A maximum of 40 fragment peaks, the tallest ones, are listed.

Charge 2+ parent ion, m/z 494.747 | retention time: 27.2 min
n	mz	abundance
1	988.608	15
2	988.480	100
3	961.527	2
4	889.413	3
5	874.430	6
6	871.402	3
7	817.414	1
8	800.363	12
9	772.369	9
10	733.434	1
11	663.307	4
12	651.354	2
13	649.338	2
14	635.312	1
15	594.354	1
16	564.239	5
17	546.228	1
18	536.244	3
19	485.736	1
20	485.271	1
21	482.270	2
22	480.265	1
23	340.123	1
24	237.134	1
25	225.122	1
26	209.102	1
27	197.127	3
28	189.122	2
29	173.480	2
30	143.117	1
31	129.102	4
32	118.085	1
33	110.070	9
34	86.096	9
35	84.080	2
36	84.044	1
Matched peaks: 84.044: a1 | 86.096: immonium L/I | 110.070: immonium H | 118.085: y1 | 189.122: y2 | 197.127: a2 | 225.122: b2 | 340.123: internal-DSH | 485.736: p-H2O 2+ | 536.244: a5 | 546.228: b5-H2O | 564.239: b5 | 635.312: a6 | 649.338: y6 | 663.307: b6 | 772.369: a7 | 800.363: b7 | 871.402: b8 | 988.480: p
Candidate peptides: {"[Gln->pyro-Glu]-QLDSHVHAV": "very high"}
Explained intensity: 78%
Cleavages seen: 6 of 8
Measured neutral mass: 987.479 Da
Residues whose order the peaks leave open: Q1-L2, S4-H5

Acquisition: Sample source (organism): Homo sapiens. The peptides were measured without protease digestion. Source instrument: Orbitrap Fusion.